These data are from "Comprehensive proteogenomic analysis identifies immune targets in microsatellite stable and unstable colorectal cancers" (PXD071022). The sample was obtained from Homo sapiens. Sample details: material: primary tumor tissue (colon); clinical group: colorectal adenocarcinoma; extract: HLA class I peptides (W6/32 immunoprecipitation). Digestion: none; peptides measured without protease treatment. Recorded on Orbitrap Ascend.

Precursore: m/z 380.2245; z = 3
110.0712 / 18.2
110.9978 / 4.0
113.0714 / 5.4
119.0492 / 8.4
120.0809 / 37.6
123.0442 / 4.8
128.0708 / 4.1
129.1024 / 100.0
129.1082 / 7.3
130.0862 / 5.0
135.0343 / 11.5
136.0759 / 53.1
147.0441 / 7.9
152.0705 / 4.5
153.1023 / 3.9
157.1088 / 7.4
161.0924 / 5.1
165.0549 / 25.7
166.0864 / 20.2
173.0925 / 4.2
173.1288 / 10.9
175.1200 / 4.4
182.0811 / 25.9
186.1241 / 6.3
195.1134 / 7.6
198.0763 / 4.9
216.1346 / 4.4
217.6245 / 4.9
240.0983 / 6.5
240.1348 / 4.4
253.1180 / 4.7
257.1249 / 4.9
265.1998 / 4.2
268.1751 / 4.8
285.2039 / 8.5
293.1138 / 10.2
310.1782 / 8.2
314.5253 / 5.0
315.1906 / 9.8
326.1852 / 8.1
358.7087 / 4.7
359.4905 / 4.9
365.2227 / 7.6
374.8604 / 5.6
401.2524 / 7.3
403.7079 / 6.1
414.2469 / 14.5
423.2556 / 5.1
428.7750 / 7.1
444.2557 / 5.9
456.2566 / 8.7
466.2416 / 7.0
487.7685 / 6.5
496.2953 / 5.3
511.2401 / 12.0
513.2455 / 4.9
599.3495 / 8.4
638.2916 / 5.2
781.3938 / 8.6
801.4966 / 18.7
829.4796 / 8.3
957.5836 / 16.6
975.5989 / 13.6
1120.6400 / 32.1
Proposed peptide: RKESKSIKY [very high, 99%]
Bond coverage: 6 of 8
Source protein: Polymeric immunoglobulin receptor (PIGR, P01833)
Organism: Homo sapiens
Stretches of unproven order: R1-K2, S4-K5
Peak assignments: 136.0759 -> Imm-Y | 182.0811 -> y1 | 268.1751 -> b2-NH3 | 285.2039 -> b2 | 310.1782 -> y2 | 315.1906 -> b5 2+ | 358.7087 -> b6 2+ | 414.2469 -> b3 | 423.2556 -> y3 | 957.5836 -> b8